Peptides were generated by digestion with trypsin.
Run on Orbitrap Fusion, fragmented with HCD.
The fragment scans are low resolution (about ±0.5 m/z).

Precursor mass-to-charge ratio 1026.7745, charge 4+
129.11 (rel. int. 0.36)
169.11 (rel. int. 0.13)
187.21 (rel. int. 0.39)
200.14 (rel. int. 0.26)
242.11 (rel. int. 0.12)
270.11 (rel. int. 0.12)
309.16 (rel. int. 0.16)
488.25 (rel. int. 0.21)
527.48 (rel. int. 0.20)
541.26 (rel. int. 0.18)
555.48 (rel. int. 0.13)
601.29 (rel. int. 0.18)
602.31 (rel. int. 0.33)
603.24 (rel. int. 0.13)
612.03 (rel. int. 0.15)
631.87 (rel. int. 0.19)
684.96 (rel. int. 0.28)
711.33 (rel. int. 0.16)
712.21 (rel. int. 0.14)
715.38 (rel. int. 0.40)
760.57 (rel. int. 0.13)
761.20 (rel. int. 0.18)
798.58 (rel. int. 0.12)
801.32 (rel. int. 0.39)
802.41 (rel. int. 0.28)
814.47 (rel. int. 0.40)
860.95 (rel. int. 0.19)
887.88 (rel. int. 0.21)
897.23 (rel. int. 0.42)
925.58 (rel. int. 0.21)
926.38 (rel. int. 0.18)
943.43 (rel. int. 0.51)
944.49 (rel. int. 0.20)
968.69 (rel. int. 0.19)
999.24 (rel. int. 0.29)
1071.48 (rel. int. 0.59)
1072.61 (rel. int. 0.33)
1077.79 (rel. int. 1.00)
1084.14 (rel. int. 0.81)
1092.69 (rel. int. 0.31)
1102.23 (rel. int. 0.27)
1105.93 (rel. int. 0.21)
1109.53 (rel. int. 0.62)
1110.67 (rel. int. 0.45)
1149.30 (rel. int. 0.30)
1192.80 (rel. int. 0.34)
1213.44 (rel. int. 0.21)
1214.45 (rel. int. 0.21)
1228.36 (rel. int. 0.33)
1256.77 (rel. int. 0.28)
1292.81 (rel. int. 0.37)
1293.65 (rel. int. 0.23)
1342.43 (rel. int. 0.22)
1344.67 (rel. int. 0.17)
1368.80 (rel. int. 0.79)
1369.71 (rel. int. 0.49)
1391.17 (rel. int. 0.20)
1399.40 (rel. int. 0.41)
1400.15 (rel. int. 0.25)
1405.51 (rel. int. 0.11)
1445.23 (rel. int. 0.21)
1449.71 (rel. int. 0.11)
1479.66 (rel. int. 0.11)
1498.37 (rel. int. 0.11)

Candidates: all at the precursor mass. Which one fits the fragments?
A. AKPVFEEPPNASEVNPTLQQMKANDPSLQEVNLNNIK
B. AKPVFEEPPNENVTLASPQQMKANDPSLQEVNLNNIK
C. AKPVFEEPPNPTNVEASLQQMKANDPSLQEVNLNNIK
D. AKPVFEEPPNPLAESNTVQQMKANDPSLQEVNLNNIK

C, AKPVFEEPPNPTNVEASLQQMKANDPSLQEVNLNNIK. In terms of matched b and y ions, the counts are 19 for A, 19 for B, 28 for C and 24 for D.

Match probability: 0.99
Ions assigned: y1-H2O 129.11 | b2 200.14 | y2-H2O 242.11 | y4 488.25 | b10(2+) 555.48 | y5 601.29 | y12(2+) 684.96 | b13(2+) 711.33 | y6 715.38 | b14(2+) 761.20 | b7 801.32 | y7 814.47 | b16(2+) 860.95 | y8-H2O 925.58 | y8 943.43 | y8 iso1 944.49 | y27(3+) 999.24 | y9 1071.48 | y9 iso1 1072.61 | y19(2+) 1092.69 | y30(3+) 1102.23 | b10 1109.53 | b10 iso1 1110.67 | y20(2+) 1149.30 | y21(2+) 1192.80 | y22(2+) 1228.36 | y23(2+) 1292.81 | y24(2+) 1342.43 | y12 or b25(2+) 1368.80 | y25(2+) 1399.40 | y26(2+) 1449.71 | y27(2+) 1498.37